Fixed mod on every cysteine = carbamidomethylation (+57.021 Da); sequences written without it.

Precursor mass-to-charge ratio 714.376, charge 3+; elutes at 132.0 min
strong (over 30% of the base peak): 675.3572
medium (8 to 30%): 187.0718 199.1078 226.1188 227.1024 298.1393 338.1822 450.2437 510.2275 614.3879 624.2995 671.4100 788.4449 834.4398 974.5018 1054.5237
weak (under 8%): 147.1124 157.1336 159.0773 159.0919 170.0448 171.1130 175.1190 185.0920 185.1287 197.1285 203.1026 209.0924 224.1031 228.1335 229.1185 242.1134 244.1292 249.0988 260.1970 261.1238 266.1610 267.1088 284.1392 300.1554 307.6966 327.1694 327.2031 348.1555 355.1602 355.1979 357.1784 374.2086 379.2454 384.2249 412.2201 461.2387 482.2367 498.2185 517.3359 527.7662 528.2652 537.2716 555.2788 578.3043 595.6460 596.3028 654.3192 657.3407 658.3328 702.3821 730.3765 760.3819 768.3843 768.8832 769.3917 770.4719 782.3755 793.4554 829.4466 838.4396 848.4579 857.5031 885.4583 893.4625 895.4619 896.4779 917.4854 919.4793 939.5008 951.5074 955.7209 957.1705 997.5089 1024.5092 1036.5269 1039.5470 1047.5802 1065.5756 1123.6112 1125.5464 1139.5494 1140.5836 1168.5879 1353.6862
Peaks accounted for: 175.1190 y1, 450.2437 y4, 578.3043 y5, 675.3572 y6, 338.1822 y6²⁺, 788.4449 y7, 917.4854 y8, 974.5018 y9, 185.0920 b2, 348.1555 b3, 461.2387 b4, 624.2995 b5, 834.4398 b7, 997.5089 b8, 1054.5237 b9, 658.3328 y6-NH3, 228.1335 int. GLG, 300.1554 int. LGE, 357.1784 int. GLGE, 374.2086 int. PYL, 537.2716 int. PYLY
Putative IDs:
  SPYLYPLYGLGEIPQGFAR | 99%
PTMs: none
Chemical formula: C103H149N23O27
Share of listed intensity explained: 39%
Protein match: Rab GDP dissociation inhibitor (NEMVEDRAFT_v1g163393, A7RW44)
Location: 225-243
Protein's organism: Nematostella vectensis
Order not shown by the fragments: S1-P2, P6-L7, G16-A18

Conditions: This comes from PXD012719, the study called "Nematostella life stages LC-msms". Taxon: Nematostella vectensis. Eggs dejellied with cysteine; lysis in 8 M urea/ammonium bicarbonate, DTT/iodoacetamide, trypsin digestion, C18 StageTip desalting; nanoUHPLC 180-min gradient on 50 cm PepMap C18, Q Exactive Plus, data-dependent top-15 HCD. Cleavage enzyme: trypsin. Fragment ions were generated by HCD.